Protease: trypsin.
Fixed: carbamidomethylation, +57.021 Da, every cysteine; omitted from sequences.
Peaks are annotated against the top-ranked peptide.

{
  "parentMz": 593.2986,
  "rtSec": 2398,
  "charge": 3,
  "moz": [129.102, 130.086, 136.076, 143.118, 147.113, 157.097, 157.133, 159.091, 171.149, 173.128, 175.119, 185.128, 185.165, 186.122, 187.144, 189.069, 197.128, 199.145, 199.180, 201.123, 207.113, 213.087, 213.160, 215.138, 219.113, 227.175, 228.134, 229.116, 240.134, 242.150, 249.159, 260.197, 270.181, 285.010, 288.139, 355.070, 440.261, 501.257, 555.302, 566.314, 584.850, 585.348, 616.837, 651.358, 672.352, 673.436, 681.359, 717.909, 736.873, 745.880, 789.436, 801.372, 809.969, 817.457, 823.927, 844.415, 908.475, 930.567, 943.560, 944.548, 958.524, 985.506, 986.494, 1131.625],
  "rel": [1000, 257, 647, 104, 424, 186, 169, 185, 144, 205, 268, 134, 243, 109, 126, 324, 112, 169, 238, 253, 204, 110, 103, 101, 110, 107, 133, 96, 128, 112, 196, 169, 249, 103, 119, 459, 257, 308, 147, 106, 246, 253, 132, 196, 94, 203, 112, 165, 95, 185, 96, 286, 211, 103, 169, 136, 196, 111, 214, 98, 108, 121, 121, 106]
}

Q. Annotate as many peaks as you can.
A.
147.113: y1 +K
260.197: y2 +L
187.144: y3 2+ +I
943.560: y9
1131.625: y11 +GM
566.314: y11 2+
616.837: y12 2+ +T
681.359: y13 2+ +E
745.880: y14 2+ +E
823.927: y16 2+ +GV
189.069: b2 +MG
288.139: b3 +V
129.102: y1-H2O
130.086: y1-NH3
672.352: y13-H2O 2+
736.873: y14-H2O 2+

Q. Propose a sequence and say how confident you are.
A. MGVEETGMGNVGDKILK (0.99)